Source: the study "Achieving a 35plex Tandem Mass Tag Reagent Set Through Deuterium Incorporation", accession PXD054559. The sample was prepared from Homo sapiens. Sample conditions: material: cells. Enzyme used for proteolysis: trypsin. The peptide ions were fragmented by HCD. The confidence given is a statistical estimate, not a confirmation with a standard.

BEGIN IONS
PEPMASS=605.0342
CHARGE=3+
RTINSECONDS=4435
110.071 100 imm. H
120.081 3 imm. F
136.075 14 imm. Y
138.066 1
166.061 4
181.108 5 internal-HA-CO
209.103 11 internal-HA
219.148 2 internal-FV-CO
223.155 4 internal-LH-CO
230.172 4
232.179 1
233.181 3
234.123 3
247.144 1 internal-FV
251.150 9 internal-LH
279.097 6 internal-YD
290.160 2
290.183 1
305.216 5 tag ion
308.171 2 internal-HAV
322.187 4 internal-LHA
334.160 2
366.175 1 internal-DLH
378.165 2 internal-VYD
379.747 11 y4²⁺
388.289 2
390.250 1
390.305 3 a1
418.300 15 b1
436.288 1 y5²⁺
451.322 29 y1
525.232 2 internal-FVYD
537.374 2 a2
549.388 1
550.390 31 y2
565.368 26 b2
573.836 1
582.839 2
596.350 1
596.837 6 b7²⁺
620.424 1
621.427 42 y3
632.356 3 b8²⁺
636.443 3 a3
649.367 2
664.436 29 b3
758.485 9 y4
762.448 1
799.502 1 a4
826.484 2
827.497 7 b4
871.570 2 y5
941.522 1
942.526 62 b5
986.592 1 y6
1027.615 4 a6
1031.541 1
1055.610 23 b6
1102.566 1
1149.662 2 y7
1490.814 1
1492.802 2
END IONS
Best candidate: (tmtpro)-LFVYDLHAVK(tmtpro)
Probability: 0.99
Modified residues: a TMTpro tag on the N-terminus and a TMTpro tag on K10 | Elemental formula: C75[13C]14H139N15[15N]4O20 | Monoisotopic mass: 1812.0795 Da | Error: +0.7 ppm | Explained intensity: 92% | Bond coverage: 9 of 9 | Protein match: Ubiquitin-associated domain-containing protein 2 (UBAC2, Q8NBM4) | Measured neutral mass: 1812.081 Da | Order not fixed by the main ion series: none